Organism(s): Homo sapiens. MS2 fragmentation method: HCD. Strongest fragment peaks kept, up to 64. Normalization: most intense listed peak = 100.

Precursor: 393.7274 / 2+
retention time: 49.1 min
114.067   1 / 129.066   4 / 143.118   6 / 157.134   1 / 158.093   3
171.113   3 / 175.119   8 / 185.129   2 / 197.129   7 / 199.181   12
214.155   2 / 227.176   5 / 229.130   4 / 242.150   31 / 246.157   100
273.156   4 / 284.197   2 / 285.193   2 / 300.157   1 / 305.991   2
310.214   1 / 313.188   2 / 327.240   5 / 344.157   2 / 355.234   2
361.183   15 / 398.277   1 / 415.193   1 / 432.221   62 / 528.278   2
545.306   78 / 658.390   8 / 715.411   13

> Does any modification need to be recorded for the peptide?
No, none to report.

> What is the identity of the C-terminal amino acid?
Arginine, R.

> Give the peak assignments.
y1 +R at 175.119, y2 +A at 246.157, y3 +D at 361.183, y4 +A at 432.221, y5 +L at 545.306, y5^2 at 273.156, y6 +L at 658.390, y7 +G at 715.411, b2 +AG at 129.066, b3 +L at 242.150, b4 +L at 355.234, y1-NH3 at 158.093, y2-NH3 at 229.130, y3-NH3 at 344.157, y4-NH3 at 415.193, y5-NH3 at 528.278, a3 at 214.155, a4 at 327.240, int(GL-CO) at 143.118, int(LA-CO) at 157.134, int(GL) at 171.113, int(LA) at 185.129, int(LL-CO) at 199.181, int(LL) at 227.176, int(GLL) at 284.197, int(LAD) at 300.157

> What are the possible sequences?
AGLLADAR
Estimated confidence: high

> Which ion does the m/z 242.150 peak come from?
m/z 242.150 corresponds to b3, i.e. the first 3 residues (AGL), charge 1+.

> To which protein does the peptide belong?
Proteasome subunit alpha type-3 (PSMA3, P25788), residues 79 to 86.

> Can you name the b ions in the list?
b2, b3 and b4.